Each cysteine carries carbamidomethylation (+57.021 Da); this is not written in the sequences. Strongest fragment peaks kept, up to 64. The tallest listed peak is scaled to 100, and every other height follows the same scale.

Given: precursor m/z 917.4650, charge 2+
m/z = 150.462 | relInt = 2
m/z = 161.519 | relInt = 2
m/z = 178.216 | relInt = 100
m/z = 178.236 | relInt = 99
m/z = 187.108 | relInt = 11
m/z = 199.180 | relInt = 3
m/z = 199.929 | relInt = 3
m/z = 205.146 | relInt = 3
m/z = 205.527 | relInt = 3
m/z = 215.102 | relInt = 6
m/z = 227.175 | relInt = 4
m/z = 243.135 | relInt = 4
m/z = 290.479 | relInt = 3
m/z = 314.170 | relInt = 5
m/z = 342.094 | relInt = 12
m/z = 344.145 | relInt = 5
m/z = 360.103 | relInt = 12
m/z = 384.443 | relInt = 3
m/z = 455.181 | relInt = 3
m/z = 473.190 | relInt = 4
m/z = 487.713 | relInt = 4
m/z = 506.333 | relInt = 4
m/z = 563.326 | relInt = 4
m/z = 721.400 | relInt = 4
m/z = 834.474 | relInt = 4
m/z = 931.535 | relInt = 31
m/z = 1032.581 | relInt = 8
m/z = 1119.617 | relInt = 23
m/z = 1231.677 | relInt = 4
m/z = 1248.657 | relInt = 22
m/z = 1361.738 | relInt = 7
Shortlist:
  EDDLLESTPLSAFIQR - 99%
Formula: C80H128N20O29
Monoisotopic mass: 1832.9156 Da
Matched intensity: 35%
Backbone bonds with an ion: 9 of 15
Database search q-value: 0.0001
Neutral mass: 1832.915 Da
Order taken from the database: E1-D3, S11-A12, F13-R16
Peak assignments: 563.326 = y(4), 721.400 = y(6), 834.474 = y(7), 931.535 = y(8), 1032.581 = y(9), 1119.617 = y(10), 1248.657 = y(11), 1361.738 = y(12), 360.103 = b(3), 473.190 = b(4), 342.094 = b(3)-18, 455.181 = b(4)-18, 344.145 = int(DDL)

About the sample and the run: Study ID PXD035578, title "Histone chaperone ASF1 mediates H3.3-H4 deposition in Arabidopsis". The sample is from Arabidopsis thaliana. The sample: strain: Col-0; method: IP-MS, 140 min gradient, Orbitrap. For digestion, trypsin was used. The fragmentation method was HCD.